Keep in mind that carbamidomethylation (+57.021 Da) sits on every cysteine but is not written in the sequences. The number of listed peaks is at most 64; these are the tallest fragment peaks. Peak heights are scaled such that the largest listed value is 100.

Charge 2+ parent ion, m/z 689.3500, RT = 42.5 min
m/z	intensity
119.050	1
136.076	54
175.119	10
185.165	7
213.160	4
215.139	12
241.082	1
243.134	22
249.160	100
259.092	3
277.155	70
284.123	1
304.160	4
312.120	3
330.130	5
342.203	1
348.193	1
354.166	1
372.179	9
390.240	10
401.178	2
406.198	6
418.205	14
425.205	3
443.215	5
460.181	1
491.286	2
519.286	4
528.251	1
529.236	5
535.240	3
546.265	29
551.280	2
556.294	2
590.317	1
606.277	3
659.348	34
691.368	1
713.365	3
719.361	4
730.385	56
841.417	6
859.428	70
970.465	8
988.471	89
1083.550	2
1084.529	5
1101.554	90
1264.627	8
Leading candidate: LYLEEALQNER - probable
PTMs: none | Theoretical neutral mass: 1376.6936 Da | Mass error: -5.9 ppm | Cleavages seen: 10 of 10 | Protein: Ethylmalonyl-CoA decarboxylase (ECHDC1, Q9NTX5) | Residues: 273-283 | Protein's organism: Homo sapiens | Neutral mass: 1376.685 Da | Order not fixed by the main ion series: none
Assignments: 249.160 -> a2 | 1101.554 -> y9 | 988.471 -> y8 | 859.428 -> y7 | 277.155 -> b2 | 730.385 -> y6 | 136.076 -> immonium Y | 659.348 -> y5 | 546.265 -> y4 | 243.134 -> internal-LE | 418.205 -> y3 | 215.139 -> internal-LE-CO | 175.119 -> y1 | 390.240 -> b3 | 372.179 -> internal-LEE | 970.465 -> y8-H2O | 1264.627 -> y10 | 841.417 -> y7-H2O | 406.198 -> internal-YLE | 529.236 -> y4-NH3 | 1084.529 -> y9-NH3 | 443.215 -> internal-LEEA | 330.130 -> internal-EEA | 304.160 -> y2 | 519.286 -> b4 | 719.361 -> b6 | 259.092 -> internal-EE | 713.365 -> y6-NH3 | 535.240 -> internal-YLEE | 312.120 -> internal-EEA-H2O | 401.178 -> y3-NH3 | 551.280 -> y9^2 | 491.286 -> a4 | 1083.550 -> y9-H2O | 241.082 -> internal-EE-H2O | 691.368 -> a6 | 528.251 -> y4-H2O | 354.166 -> internal-LEE-H2O

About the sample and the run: The sample comes from Homo sapiens. Fragmented using HCD.